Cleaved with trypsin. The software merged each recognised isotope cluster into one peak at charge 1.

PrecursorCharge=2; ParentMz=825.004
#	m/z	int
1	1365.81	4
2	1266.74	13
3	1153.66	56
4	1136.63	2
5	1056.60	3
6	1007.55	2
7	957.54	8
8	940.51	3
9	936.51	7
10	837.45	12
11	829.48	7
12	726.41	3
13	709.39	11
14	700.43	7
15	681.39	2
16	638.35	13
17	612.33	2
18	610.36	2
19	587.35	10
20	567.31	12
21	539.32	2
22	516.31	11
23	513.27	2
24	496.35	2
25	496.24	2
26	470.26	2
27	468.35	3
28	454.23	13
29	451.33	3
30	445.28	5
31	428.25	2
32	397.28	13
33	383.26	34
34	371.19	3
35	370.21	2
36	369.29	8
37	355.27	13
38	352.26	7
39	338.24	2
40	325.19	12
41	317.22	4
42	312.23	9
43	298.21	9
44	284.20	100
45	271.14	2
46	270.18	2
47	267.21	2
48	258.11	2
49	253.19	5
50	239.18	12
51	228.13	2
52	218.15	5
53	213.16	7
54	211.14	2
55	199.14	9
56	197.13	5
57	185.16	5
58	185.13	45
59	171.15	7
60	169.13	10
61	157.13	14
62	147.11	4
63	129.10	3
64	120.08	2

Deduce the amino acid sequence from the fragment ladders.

A precursor at m/z 825.004 with charge 2+ means a neutral mass of 1647.993 Da.

y ions: C-terminus first, starting mass water plus a proton (19.018):
y1 147.11: +128.09 = K
y2 218.15: +71.04 = A
y3 317.22: +99.07 = V
y4 445.28: +128.06 = Q
y5 516.31: +71.03 = A
y6 587.35: +71.04 = A
y7 700.43: +113.08 = L/I
y8 829.48: +129.05 = E
y9 957.54: +128.06 = Q
y10 1056.60: +99.06 = V
y11 1153.66: +97.06 = P
y12 1266.74: +113.08 = L/I
y13 1365.81: +99.07 = V
Last y ion to MH+: 283.19 = an open gap

Series: b; read from: N-terminus; start: a proton (1.007):
b2 185.13: +184.12 = a gap that fits A + L/I (order open)
b3 284.20: +99.07 = V
b4 383.26: +99.06 = V
b5 496.35: +113.09 = L/I

What the steps support is {184.12}VVLPVQELAAQVAK; they leave the rest open. Read L as L or I.

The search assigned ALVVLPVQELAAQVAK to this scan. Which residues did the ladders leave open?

AL weighs 184.121, for the gap of 184.12.
The peptide's calculated mass is 1647.992 Da.

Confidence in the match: 0.99
Assignments:
mz,ion
129.10,y1-H2O+
147.11,y1+
157.13,a2+
169.13,internal PV-CO
171.15,internal VV-CO
185.13,b2+
185.16,internal LV-CO
197.13,internal PV
199.14,internal VV
211.14,internal LP
213.16,internal LV
218.15,y2+
228.13,internal VQ
258.11,internal QE
271.14,internal AAQ
284.20,b3+
312.23,internal LVV
317.22,y3+
325.19,internal PVQ
355.27,a4+
370.21,internal AAQV
371.19,internal QEL
383.26,b4+
428.25,y4-NH3+
445.28,y4+
454.23,internal PVQE
468.35,a5+
470.26,y9-H2O++
496.35,b5+
516.31,y5+
567.31,internal PVQEL
587.35,y6+
638.35,internal PVQELA
700.43,y7+
829.48,y8+
940.51,y9-NH3+
957.54,y9+
1056.60,y10+
1136.63,y11-NH3+
1153.66,y11+
1266.74,y12+
1365.81,y13+